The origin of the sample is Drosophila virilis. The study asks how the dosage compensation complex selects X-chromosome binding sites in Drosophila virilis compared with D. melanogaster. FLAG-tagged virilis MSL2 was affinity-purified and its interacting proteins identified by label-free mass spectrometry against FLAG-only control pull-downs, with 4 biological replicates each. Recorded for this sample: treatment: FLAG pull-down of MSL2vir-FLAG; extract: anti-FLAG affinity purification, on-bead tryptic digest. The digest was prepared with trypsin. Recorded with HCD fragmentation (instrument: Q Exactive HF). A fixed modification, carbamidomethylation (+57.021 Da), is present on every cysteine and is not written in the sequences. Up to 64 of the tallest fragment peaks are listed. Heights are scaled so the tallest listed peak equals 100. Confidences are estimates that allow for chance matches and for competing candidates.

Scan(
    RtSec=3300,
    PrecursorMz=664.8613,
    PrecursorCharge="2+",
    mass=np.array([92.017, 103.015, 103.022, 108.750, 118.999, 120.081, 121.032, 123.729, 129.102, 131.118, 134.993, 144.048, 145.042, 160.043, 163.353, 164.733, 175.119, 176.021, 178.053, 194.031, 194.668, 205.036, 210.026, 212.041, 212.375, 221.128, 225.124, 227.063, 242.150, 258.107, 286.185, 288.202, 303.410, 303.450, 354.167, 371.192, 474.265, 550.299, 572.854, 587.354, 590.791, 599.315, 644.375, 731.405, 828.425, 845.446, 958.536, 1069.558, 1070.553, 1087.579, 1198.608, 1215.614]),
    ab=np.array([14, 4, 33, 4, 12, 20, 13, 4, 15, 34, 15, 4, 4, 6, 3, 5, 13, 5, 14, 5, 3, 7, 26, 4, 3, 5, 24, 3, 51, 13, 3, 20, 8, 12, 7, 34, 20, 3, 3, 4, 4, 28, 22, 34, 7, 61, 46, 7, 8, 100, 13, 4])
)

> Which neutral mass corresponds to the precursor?
Multiplying (m/z − 1.00728) by 2 gives a neutral mass of 1327.708 Da.

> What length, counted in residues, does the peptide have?
Residues: 12.

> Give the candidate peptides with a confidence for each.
{"IQELNSGIGELR": "confident, 99%"}

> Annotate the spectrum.
  175.119 y1
  225.124 b2-NH3
  242.150 b2
  258.107 internal-QE
  288.202 y2
  354.167 b3-NH3
  371.192 b3
  474.265 y4
  587.354 y5
  599.315 y11-H2O 2+
  644.375 y6
  731.405 y7
  828.425 y8-NH3
  845.446 y8
  958.536 y9
  1069.558 y10-H2O
  1070.553 y10-NH3
  1087.579 y10
  1198.608 y11-NH3
  1215.614 y11

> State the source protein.
Msl-2, isoform A (Dvir\msl-2, B4LSG7), residues 26 to 37 (not unique: other genes encoding it, 1).

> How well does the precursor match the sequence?
m/z (calc) = 664.8621; error = -1.2 ppm.

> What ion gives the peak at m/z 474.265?
The m/z 474.265 peak is y4, meaning the last 4 residues (GELR), charge 1+.